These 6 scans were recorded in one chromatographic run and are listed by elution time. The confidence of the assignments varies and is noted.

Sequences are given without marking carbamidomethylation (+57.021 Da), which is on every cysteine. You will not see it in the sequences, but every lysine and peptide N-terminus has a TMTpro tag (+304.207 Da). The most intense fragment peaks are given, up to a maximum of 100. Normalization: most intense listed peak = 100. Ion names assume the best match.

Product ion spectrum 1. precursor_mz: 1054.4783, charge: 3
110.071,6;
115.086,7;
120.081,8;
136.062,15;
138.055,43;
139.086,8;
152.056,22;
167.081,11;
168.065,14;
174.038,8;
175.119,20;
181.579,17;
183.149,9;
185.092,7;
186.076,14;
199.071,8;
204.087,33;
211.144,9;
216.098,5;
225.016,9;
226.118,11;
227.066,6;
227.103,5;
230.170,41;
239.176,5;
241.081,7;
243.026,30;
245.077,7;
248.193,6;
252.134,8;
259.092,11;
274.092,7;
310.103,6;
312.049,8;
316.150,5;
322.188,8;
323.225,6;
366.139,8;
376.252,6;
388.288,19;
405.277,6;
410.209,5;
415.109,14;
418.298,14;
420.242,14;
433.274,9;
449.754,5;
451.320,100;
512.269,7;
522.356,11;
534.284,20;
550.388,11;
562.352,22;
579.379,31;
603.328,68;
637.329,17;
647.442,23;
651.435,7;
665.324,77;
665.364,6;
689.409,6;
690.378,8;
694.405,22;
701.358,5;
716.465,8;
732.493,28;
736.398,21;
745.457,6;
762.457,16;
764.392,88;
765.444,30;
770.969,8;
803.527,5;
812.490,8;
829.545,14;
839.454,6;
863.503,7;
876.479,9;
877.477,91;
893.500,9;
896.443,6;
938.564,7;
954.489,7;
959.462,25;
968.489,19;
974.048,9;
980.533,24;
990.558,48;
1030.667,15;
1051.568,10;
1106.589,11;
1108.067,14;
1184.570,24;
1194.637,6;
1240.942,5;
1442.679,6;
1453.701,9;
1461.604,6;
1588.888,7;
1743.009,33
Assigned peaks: y1 +K 451.320, y2 +Q 579.379, y3 +D 694.405, y4 +A 765.444, y5 +Q 893.500, y6 +S 980.533, y7 +A 1051.568, b1 +D 420.242, b2 +N 534.284, b3 +M 665.324, b4 +V 764.392, b5 +L 877.477, b6 +I 990.558, y2-NH3 562.352, y5-NH3 876.479, a3 637.329, a4 736.398
Peptide: DNMVLIDS(+79.97)DDESDSGMASQADQK selected as M+2
Chance of being right: 65%
Other candidates: DNMVLIDSDDES(+79.97)DSGMASQADQK selected as M+2, probability 15%; DNMVLIDSDDESDS(+79.97)GMASQADQK selected as M+2, probability 15%

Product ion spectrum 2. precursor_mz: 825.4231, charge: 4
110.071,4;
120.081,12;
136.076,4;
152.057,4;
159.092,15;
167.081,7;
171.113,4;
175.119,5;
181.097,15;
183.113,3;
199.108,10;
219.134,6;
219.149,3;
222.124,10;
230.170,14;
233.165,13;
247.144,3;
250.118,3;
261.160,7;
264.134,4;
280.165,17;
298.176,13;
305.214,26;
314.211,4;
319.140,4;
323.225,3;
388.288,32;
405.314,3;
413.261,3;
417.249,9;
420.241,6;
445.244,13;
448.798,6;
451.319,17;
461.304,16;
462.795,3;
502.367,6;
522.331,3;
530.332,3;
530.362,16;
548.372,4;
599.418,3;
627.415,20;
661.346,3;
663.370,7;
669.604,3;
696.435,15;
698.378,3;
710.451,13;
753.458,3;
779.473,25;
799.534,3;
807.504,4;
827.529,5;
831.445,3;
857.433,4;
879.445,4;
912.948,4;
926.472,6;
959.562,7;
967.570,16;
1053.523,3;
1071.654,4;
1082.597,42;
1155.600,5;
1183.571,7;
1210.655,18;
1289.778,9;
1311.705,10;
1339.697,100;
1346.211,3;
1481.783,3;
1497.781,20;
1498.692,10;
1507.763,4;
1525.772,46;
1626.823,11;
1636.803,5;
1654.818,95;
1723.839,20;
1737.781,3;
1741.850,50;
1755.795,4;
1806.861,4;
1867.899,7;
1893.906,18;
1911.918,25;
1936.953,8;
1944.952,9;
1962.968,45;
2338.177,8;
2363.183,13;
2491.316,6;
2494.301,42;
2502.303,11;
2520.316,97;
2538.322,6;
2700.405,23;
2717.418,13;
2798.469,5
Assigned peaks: y2 +IS 219.134, y6 663.370, y9 +PPK 1289.778, b1 +D 420.241, b3 +KD 967.570, b4 +D 1082.597, b5 +Q 1210.655, b6 +E 1339.697, b7 +W 1525.772, b8 +E 1654.818, b9 +S 1741.850, b14³⁺ 879.445, b6-H2O²⁺ 661.346, b7-H2O 1507.763, b8-H2O 1636.803, b9-H2O 1723.839, b10-H2O²⁺ 912.948, b11-H3PO4 1911.918, b13-H3PO4²⁺ 1053.523, b14-H3PO4 2538.322, a6 1311.705, a7 1497.781, a8 1626.823, PTV-H2O internal 280.165, PTV internal 298.176, PTVF internal 445.244, PPK internal 627.415, PKPTV internal 827.529, imm F 120.081, imm W 159.092, cleaved tag 305.214
Peptide: DKDDQEWESTS(+79.97)PPKPTVFIS
Chance of being right: 80%
Other candidates: DKDDQEWEST(+79.97)SPPKPTVFIS, probability 10%; DKDDQEWES(+79.97)TSPPKPTVFIS, probability 5%

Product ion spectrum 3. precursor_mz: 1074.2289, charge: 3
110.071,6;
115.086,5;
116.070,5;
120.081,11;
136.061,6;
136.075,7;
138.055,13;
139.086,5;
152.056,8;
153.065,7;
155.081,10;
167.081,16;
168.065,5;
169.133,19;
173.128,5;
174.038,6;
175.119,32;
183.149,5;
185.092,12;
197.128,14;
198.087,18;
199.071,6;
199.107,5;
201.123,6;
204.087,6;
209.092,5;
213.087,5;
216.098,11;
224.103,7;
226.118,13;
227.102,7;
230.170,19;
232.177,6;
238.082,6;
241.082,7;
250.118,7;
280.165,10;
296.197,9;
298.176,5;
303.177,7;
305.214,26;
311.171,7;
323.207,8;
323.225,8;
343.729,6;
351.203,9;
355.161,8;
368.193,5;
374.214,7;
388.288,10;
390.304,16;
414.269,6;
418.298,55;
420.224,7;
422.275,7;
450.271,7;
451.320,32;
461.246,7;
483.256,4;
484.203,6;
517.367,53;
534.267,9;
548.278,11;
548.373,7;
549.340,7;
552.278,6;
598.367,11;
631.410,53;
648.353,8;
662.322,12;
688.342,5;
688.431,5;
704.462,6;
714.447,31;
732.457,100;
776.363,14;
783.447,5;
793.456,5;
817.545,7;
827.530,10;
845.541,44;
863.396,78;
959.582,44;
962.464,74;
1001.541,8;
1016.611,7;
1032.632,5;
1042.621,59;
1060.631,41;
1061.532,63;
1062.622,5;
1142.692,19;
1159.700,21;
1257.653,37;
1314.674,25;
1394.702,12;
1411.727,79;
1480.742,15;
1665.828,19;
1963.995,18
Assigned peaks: y1 +R 175.119, y2 +Q 303.177, y3 +A 374.214, y4 +S 461.246, y5 +S 548.278, y6 +N 662.322, y7 +N 776.363, y8 +S 863.396, y9 +V 962.464, y10 +V 1061.532, y12 +PV 1257.653, y13 +G 1314.674, y14 +P 1411.727, b1 +L 418.298, b2 +V 517.367, b3 +N 631.410, b4 +T 732.457, b5 +L 845.541, b6 +N 959.582, b7 +T 1060.631, b8 +V 1159.700, y14-NH3 1394.702, y15-H3PO4 1480.742, y17-H3PO4 1665.828, b4-H2O 714.447, b5-H2O 827.530, b7-H2O 1042.621, a1 390.304, a4 704.462, a5 817.545, a7 1032.632, PG internal 155.081, PS-H2O internal 167.081, VP-CO internal 169.133, TV-CO internal 173.128, PS internal 185.092, VP internal 197.128, NT-H2O internal 198.087, TV internal 201.123, NT internal 216.098, TVP-H2O internal 280.165, PVV internal 296.197, TVP internal 298.176, PGPV internal 351.203, PGPVV internal 450.271, PSLGQ internal 483.256, PGPVVV internal 549.340, cleaved tag 305.214
Peptide: LVNTLNTVPSLGQS(+79.97)PGPVVVSNNSSAQR selected as M+1
Chance of being right: 95%
Other candidates: LVNTLNTVPS(+79.97)LGQSPGPVVVSNNSSAQR selected as M+1, probability 5%
Mods: phosphorylation on S14
Monoisotopic mass: 3218.6621 Da

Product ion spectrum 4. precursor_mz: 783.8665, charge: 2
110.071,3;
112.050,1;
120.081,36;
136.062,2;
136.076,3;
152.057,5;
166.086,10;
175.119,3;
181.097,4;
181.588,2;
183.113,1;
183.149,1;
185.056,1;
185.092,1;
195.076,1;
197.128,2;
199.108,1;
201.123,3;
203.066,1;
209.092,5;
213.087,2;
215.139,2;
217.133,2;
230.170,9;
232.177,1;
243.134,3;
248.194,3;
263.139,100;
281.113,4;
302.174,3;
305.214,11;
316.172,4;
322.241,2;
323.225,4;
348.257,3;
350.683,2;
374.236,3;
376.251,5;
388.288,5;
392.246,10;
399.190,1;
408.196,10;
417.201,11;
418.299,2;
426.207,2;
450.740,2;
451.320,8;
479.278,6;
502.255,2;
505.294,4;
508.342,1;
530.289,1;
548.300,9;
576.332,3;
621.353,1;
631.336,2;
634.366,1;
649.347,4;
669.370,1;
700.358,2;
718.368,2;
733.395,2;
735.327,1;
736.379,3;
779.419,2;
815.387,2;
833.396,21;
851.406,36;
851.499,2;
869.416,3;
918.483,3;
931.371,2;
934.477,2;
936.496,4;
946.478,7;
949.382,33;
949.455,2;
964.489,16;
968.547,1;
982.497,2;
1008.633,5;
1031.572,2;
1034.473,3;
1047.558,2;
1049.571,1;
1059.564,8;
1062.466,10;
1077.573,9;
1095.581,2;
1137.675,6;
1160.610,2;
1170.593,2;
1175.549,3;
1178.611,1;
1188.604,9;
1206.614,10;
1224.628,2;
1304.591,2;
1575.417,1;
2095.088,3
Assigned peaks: y1 +F 166.086, y2 +P 263.139, b1 +S 392.246, b2 +S 479.278, b6 949.382, b7 +I 1062.466, b8 +L 1175.549, b9 +E 1304.591, b3-H3PO4 548.300, b4-H3PO4 649.347, b5-H3PO4 736.379, b6-H3PO4 851.406, b6-H2O 931.371, b7-H3PO4 964.489, b8-H3PO4 1077.573, b9-H3PO4 1206.614, a7 1034.473, SD-H2O internal 185.056, SD internal 203.066, LE-CO internal 215.139, LE internal 243.134, imm F 120.081, cleaved tag 305.214
Peptide: SSS(+79.97)TSDILEPF
Chance of being right: 75%
Other candidates: SSST(+79.97)SDILEPF, probability 15%; SSSTS(+79.97)DILEPF, probability 5%

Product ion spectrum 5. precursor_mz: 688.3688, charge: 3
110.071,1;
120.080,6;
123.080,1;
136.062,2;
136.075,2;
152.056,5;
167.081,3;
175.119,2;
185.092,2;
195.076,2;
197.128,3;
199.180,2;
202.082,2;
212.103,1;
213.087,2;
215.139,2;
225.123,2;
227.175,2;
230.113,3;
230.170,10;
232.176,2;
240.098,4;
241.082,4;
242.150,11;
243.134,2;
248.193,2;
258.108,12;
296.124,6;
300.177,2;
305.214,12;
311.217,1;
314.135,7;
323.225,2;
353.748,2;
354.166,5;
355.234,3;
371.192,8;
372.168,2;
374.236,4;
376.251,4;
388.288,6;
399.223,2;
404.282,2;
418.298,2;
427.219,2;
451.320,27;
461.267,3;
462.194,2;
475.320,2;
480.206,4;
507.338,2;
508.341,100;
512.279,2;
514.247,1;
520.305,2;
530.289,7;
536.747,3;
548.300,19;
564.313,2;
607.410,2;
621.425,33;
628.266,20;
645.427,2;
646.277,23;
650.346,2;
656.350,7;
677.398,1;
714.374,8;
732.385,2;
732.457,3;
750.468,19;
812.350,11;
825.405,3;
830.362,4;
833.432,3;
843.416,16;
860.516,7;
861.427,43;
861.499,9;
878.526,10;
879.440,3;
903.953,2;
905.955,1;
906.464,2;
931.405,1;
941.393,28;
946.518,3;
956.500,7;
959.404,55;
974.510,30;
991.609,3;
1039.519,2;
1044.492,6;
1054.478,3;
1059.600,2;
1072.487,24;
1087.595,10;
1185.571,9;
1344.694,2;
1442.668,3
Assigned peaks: y1 +K 451.320, y2 +G 508.341, y3 +L 621.425, y3²⁺ 311.217, y4 +E 750.468, y5 +Q 878.526, y6 +L 991.609, b3 +S(+79.97)SS 646.277, b5 +PS 830.362, b6 +E 959.404, b7 +I 1072.487, b8 +L 1185.571, b10 +QE 1442.668, y4-H2O 732.457, y5-H2O 860.516, y5-NH3 861.499, b2-H3PO4 461.267, b3-H3PO4 548.300, b3-H2O 628.266, b5-H3PO4 732.385, b5-H2O 812.350, b6-H3PO4 861.427, b6-H2O 941.393, b7-H3PO4 974.510, b7-H2O 1054.478, b8-H3PO4 1087.595, b10-H3PO4 1344.694, a6 931.405, a7 1044.492, SP-H2O internal 167.081, SP internal 185.092, IL-CO internal 199.180, EI-CO internal 215.139, EI-H2O internal 225.123, IL internal 227.175, QE-CO internal 230.113, QE-H2O internal 240.098, LQ internal 242.150, EI internal 243.134, QE internal 258.108, PSE-H2O internal 296.124, PSE internal 314.135, ILQ internal 355.234, LQE internal 371.192, PSEI internal 427.219, cleaved tag 305.214
Peptide: S(+79.97)SSPSEILQELGK
Chance of being right: 55%
Other candidates: SSS(+79.97)PSEILQELGK, probability 20%; SS(+79.97)SPSEILQELGK, probability 20%

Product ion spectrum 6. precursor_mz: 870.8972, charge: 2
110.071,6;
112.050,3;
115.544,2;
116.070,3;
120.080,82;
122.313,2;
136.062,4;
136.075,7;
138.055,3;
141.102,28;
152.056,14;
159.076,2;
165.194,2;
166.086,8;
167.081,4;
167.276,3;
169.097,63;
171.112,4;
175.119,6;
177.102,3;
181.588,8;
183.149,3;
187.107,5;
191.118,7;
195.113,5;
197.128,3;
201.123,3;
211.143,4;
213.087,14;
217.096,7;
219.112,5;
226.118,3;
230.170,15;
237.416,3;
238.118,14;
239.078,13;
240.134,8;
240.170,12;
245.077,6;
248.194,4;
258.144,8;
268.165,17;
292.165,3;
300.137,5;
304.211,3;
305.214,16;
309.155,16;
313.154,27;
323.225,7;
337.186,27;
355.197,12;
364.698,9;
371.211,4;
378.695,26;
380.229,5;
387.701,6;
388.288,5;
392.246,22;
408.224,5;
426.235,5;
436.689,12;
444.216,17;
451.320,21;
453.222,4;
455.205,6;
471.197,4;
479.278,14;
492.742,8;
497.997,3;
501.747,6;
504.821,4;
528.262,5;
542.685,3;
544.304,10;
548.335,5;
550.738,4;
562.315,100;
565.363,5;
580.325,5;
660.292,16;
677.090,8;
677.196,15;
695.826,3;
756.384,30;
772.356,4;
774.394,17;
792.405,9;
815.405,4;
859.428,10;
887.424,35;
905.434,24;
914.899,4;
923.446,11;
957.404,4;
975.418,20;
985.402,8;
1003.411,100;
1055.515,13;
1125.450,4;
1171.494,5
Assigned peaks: y1 +F 166.086, y2 +F 313.154, b1 +S 392.246, b2 +S 479.278, b3 +T(+79.97) 660.292, b6 +PDM 1003.411, b8 +PA 1171.494, b3-H3PO4 562.315, b5-H3PO4 774.394, b6-H3PO4 905.434, b6-H2O 985.402, a6 975.418, AVS-H2O internal 240.134, AVS internal 258.144, PAV internal 268.165, MPA internal 300.137, PAVS internal 355.197, PAVSA internal 426.235, imm F 120.080, cleaved tag 305.214
Peptide: SST(+79.97)PDMPAVSAFF
Chance of being right: 98%
Mods: phosphorylation on T3
Monoisotopic mass: 1739.7802 Da
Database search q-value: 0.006

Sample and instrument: Species: Mus musculus. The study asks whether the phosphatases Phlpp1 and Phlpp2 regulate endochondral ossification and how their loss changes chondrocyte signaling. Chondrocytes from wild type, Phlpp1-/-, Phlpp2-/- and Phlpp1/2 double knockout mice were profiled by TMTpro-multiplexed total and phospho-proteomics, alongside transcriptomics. Conditions of this sample: material: chondrocytes; extract: phosphopeptide enriched (Fe-NTA); fraction: 09. Proteolytic enzyme: trypsin. Measured on Orbitrap Fusion Lumos.